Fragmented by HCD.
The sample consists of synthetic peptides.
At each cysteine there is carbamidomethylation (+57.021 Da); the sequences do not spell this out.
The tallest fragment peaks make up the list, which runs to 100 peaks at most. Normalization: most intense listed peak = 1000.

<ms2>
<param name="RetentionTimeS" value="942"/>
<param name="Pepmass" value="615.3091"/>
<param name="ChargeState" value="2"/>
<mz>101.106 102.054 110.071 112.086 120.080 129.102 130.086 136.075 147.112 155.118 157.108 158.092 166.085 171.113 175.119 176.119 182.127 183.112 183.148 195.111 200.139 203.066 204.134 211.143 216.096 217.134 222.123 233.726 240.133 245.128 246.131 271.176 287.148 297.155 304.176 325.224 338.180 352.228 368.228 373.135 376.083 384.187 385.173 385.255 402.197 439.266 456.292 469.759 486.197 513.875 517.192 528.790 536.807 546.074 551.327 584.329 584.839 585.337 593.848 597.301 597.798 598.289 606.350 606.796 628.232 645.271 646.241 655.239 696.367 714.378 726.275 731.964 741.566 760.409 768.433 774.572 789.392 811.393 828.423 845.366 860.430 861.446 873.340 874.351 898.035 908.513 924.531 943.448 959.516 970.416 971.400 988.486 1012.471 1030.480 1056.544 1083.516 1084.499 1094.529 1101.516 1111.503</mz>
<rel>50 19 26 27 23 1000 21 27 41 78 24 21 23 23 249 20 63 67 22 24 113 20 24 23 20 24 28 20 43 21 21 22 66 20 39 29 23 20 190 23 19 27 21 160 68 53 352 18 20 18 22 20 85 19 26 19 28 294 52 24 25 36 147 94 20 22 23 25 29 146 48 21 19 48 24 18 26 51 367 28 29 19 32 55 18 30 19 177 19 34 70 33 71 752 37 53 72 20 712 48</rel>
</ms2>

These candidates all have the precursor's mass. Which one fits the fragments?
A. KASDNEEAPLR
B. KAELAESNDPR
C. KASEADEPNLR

A, that is, KASDNEEAPLR.

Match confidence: 99%
Ions assigned: {"175.12": "y1", "385.26": "y3", "456.29": "y4", "585.34": "y5", "714.38": "y6", "828.42": "y7", "943.45": "y8", "1030.48": "y9", "1101.52": "y10", "200.14": "b2", "402.20": "b4", "845.37": "b8", "157.11": "y1-H2O", "158.09": "y1-NH3", "271.18": "y2-NH3", "368.23": "y3-NH3", "439.27": "y4-NH3", "696.37": "y6-H2O", "811.39": "y7-NH3", "1012.47": "y9-H2O", "1084.50": "y10-NH3", "182.13": "b2-H2O", "183.11": "b2-NH3", "384.19": "b4-H2O", "385.17": "b4-NH3", "101.11": "a1", "606.80": "p-NH3^2", "183.15": "int. PL-CO", "203.07": "int. SD", "211.14": "int. PL", "373.14": "int. NEE", "102.05": "imm. E", "112.09": "imm. R-NH3"}